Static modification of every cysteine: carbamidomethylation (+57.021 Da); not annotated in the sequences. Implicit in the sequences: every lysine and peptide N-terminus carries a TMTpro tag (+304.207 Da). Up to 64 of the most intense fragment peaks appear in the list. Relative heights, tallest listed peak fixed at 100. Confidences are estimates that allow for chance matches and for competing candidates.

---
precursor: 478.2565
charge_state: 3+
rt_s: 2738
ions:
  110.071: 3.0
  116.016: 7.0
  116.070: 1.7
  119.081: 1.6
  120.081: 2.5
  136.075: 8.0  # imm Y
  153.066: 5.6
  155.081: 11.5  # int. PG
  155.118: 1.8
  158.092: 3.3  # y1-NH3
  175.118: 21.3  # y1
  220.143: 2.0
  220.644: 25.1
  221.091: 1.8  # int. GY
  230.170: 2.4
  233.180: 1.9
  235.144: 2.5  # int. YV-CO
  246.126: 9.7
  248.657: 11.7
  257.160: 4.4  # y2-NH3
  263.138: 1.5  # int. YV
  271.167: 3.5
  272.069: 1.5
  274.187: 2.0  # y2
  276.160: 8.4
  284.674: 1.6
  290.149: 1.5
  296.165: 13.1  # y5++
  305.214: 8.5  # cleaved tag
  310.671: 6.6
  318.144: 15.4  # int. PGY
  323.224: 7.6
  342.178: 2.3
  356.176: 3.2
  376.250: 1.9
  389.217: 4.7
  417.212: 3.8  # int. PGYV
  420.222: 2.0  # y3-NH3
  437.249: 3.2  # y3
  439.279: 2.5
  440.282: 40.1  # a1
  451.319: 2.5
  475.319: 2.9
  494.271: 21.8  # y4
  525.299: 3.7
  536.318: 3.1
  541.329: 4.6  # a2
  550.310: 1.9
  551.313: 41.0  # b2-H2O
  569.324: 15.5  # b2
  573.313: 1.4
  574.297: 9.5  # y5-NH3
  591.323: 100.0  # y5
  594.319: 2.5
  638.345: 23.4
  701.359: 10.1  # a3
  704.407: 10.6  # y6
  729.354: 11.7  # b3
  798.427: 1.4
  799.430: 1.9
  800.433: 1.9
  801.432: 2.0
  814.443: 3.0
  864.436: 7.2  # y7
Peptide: YTCLPGYVR (99%)
Modified residues: only the fixed ones
Formula: C59[13C]7H102N14[15N]2O17S
Precursor mass error: -2.0 ppm
Matched intensity: 68%
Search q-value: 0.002
Species: Homo sapiens
Neutral mass: 1431.748 Da
Residues whose order the peaks leave open: Y1-T2

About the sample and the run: Material from Homo sapiens was analysed. The digest was prepared with trypsin. The mass spectrometer used was Orbitrap Exploris 480, with HCD as the fragmentation method.